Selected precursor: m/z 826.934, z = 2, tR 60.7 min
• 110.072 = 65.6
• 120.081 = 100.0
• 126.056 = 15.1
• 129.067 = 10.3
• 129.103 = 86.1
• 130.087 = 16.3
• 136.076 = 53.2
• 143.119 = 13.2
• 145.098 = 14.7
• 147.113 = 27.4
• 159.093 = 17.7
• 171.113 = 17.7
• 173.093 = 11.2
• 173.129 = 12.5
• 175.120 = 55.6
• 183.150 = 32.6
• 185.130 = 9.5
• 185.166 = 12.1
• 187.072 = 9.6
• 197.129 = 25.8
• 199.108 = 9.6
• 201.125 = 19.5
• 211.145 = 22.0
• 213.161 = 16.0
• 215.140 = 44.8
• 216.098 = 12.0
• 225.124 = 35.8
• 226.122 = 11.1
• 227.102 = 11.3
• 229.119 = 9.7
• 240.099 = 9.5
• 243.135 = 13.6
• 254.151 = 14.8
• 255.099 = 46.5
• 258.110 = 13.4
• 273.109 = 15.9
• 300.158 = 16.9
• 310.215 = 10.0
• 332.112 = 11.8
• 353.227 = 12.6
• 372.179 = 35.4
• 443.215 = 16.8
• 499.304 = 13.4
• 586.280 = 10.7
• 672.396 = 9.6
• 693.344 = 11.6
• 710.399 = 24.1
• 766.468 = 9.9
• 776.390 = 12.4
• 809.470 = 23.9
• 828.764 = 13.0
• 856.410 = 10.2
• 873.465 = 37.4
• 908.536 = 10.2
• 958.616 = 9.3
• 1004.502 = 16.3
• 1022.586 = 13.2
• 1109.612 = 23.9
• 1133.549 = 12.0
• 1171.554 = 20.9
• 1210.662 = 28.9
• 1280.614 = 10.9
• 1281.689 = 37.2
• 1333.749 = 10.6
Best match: [Acetyl]-TEVATSNVVHEVLGR
P(correct): 99%
PTMs: acetylation on the N-terminus; Calculated monoisotopic mass: 1651.8529 Da; Bond coverage: 9 of 14; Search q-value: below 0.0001
Annotated peaks:
110.072	imm. H
175.120	y1
255.099	b2-H2O
273.109	b2
300.158	EVA internal
372.179	b3
443.215	b4
710.399	y6
809.470	y7
908.536	y8
1022.586	y9
1109.612	y10
1210.662	y11
1281.689	y12

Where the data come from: Peptides were produced with trypsin as the protease. Note that fragmentation was by HCD.